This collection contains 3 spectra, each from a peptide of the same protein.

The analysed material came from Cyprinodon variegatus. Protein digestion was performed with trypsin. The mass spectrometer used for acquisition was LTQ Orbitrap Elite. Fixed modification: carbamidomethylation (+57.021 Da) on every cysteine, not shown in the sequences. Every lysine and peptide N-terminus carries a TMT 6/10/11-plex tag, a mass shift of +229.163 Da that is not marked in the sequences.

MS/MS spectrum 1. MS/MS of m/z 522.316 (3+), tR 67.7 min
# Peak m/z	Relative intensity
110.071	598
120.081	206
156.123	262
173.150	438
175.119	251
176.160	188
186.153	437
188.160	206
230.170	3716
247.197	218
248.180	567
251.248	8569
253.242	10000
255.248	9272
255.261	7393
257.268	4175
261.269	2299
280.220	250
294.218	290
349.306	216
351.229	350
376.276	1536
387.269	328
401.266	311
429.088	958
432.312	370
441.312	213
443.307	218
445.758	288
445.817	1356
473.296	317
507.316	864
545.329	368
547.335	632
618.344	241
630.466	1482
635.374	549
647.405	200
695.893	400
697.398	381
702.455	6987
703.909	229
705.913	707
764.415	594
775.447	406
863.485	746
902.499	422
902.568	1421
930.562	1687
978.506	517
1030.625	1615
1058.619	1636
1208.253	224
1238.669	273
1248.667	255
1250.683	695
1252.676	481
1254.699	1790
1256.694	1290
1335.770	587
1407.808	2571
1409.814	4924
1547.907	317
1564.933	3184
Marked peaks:
376.276,y1 +K
507.316,y2 +M
635.374,y3 +Q
764.415,y4 +E
863.485,y5 +V
978.506,y6 +D
294.218,b1(2+) +K
702.455,b2 +D
401.266,b3(2+) +V
930.562,b4 +E
1058.619,b5 +Q
618.344,y3-17
902.568,a4
1030.625,a5
1564.933,precursor
230.170,tag ion
Match: KDVEQMK
ID confidence: 99%

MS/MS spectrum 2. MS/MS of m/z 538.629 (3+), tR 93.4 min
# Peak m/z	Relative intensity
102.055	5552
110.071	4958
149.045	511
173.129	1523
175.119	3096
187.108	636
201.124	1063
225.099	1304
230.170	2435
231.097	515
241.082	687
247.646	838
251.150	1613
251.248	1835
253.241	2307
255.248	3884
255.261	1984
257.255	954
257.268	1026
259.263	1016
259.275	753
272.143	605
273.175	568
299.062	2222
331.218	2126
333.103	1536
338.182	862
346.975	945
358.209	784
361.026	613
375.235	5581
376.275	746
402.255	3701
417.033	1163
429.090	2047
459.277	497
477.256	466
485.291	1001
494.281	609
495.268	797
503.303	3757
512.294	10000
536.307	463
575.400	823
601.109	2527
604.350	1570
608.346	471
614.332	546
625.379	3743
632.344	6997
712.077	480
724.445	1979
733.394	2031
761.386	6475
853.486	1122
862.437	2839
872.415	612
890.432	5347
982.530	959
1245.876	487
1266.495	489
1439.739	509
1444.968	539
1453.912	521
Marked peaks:
175.119,y1 +R
375.235,y3 +SI
512.294,y4 +H
625.379,y5 +L
724.445,y6 +V
853.486,y7 +E
982.530,y8 +E
331.218,b1 +T
402.255,b2 +A
503.303,b3 +T
632.344,b4 +E
761.386,b5 +E
890.432,b6 +E
358.209,y3-17
494.281,y4-18
495.268,y4-17
247.646,y4-18(2+)
608.346,y5-17
485.291,b3-18
614.332,b4-18
872.415,b6-18
604.350,a4
733.394,a5
862.437,a6
173.129,SI-28 internal
201.124,SI internal
225.099,HS internal
231.097,TE internal
251.150,LH internal
338.182,LHS internal
102.055,imm. E
110.071,imm. H
230.170,tag ion
Match: TATEEEVLHSIR
ID confidence: 99%

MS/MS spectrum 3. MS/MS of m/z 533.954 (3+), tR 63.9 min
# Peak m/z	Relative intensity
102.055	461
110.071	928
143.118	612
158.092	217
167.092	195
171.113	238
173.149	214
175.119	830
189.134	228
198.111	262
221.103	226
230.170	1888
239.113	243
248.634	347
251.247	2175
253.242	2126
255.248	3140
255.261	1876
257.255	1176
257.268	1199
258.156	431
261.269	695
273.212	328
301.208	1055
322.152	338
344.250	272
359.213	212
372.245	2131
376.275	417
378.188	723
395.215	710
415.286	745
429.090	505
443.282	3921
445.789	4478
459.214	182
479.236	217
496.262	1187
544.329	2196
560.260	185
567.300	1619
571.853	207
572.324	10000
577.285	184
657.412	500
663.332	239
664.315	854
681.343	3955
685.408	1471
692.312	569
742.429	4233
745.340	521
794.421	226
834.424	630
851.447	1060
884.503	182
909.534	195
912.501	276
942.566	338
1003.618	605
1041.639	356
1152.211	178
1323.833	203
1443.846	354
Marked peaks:
175.119,y1 +R
322.152,y2 +M[+15.9949]
459.214,y3 +H
560.260,y4 +T
745.340,y6 +NA
301.208,b1 +A
372.245,b2 +A
443.282,b3 +A
572.324,b4 +E
685.408,b5 +I
742.429,b6 +G
158.092,y1-17
258.156,y2-64
395.215,y3-64
496.262,y4-64
567.300,y5-64
681.343,y6-64
851.447,y8-64
273.212,a1
344.250,a2
415.286,a3
544.329,a4
657.412,a5
102.055,imm. E
110.071,imm. H
230.170,tag ion
Match: AAAEIGINATHM[+15.9949]R
ID confidence: 99%

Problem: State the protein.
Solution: C-1-tetrahydrofolate synthase, cytoplasmic (A0A3Q2CY29).

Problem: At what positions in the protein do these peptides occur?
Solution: KDVEQMK (21-27), AAAEIGINATHMR (58-70), TATEEEVLHSIR (74-85).

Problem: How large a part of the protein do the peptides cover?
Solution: 3% of the protein: 32 of 934 residues.